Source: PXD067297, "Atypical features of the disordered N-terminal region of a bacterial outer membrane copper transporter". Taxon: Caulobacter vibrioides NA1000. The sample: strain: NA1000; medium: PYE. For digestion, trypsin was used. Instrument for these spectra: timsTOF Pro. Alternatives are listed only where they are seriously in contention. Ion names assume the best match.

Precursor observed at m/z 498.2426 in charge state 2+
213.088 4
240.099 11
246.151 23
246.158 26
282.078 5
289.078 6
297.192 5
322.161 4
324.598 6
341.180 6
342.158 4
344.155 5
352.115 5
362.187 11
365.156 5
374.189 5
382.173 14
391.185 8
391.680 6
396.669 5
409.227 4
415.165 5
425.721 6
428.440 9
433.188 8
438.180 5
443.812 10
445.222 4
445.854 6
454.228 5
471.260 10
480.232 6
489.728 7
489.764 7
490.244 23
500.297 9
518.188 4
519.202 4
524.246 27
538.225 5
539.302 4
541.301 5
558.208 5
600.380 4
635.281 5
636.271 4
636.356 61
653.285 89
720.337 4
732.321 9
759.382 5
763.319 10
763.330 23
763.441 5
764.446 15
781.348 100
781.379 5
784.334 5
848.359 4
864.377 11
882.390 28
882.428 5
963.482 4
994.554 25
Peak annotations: {"246.158": "y2", "524.246": "y4", "653.285": "y5", "781.348": "y6", "391.185": "y6^2", "882.390": "y7", "344.155": "y3-NH3", "635.281": "y5-H2O", "636.271": "y5-NH3", "763.330": "y6-H2O", "382.173": "y6-H2O^2", "864.377": "y7-H2O", "433.188": "y7-NH3^2", "454.228": "b4-H2O", "732.321": "b6-H2O", "489.728": "precursor-NH3^2"}
First choice: LTQEYDAR
Reliability: very strong, 99%
PTMs: none; Calculated monoisotopic mass: 994.4720 Da; Mass error: -1.3 ppm; Bond coverage: 5 of 7; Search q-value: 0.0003; Taxon: Caulobacter vibrioides